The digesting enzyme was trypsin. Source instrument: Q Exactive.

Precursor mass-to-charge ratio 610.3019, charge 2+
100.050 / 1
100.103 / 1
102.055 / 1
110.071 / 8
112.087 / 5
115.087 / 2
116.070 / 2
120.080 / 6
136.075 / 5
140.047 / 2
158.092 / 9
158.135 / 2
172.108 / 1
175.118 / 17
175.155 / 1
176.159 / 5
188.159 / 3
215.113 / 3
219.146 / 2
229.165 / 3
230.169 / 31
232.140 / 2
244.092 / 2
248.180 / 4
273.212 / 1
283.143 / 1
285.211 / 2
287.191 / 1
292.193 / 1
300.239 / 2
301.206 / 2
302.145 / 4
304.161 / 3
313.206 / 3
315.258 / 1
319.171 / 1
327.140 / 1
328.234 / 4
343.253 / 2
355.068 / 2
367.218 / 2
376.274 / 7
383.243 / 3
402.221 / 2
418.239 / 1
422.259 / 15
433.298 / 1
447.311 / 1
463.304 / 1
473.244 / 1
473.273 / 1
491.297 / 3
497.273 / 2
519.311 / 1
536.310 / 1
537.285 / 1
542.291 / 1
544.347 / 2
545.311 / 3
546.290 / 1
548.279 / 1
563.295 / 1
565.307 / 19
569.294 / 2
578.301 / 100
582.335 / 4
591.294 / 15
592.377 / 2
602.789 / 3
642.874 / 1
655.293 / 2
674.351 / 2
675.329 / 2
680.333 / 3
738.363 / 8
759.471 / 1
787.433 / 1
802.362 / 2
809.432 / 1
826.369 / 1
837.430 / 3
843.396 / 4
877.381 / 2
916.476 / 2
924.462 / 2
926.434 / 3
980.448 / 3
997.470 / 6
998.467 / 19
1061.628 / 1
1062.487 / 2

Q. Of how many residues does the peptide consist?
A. 8 residues long.

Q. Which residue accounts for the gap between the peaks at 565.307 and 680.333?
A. The two peaks differ by 115.026; this matches aspartate (D), residue mass 115.027.

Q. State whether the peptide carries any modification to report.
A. Yes, namely a TMT 6/10/11-plex tag on the N-terminus and oxidation on M1.

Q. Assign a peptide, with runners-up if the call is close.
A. {"[TMT6plex]-M[Oxidation]YDFVSGR": 0.99}

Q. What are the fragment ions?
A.
y1+	175.118
y2+	232.140
y3+	319.171
y4+	418.239
y5+	565.307
y6+	680.333
y7+	843.396
b3+	655.293
b4+	802.362
y1-NH3+	158.092
y2-NH3+	215.113
y3-NH3+	302.145
y5-NH3+	548.279
y7-NH3+	826.369
b3-CH4SO+	591.294
b4-CH4SO+	738.363
b5-CH4SO+	837.430
b6-CH4SO+	924.462
p-CH4SO++	578.301
imm R-NH3	112.087
imm F	120.080
imm Y	136.075
intact tag	230.169

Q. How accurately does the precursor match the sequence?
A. Theoretical m/z 610.3026; mass error -1.1 ppm.

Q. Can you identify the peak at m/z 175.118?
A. The peak at m/z 175.118 belongs to y1+, i.e. the last residue (R), charge 1+.

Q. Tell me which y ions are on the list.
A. y1, y2, y3, y4, y5, y6 and y7.

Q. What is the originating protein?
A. Glycerol-3-phosphate dehydrogenase (NEMVEDRAFT_v1g246617, A7SPN7), residues 133 to 140.